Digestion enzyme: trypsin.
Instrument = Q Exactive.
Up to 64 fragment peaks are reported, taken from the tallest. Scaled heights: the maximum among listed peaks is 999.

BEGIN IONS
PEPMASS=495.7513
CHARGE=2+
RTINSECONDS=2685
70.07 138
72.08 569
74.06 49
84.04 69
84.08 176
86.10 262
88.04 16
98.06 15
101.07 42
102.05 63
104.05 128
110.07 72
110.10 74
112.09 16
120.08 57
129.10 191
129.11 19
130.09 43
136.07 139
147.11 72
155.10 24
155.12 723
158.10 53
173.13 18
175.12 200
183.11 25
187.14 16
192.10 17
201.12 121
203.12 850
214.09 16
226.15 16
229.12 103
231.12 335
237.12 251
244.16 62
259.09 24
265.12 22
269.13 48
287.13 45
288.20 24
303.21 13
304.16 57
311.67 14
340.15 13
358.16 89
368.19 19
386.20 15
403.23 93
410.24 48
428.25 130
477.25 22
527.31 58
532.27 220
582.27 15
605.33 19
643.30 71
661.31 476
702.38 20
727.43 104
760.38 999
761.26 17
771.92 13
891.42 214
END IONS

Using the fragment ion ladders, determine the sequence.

Since the precursor at m/z 495.7513 has charge 2+, its neutral mass is 989.488 Da.

y ladder (C-terminus first), start = water + proton (19.018):
y1 175.12: +156.10 = R
y2 304.16: +129.04 = E
y3 403.23: +99.07 = V
y4 532.27: +129.04 = E
y5 661.31: +129.04 = E
y6 760.38: +99.07 = V
y7 891.42: +131.04 = M
Spacing between the final y ion and MH+: 99.08 = V

Peptide: VMVEEVER | calculated mass: 989.485 Da.

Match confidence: 99%
Peaks accounted for:
y1 175.12
y2 304.16
y3 403.23
y4 532.27
y5 661.31
y6 760.38
y7 891.42
b2 231.12
y2-17 287.13
y3-17 386.20
y5-18 643.30
a2 203.12
VE-28 internal 201.12
VE internal 229.12
EE internal 259.09
VEE-18 internal 340.15
VEE internal 358.16
imm(V) 72.08
imm(E-18) 84.04
imm(E) 102.05
imm(M) 104.05
imm(R-17) 112.09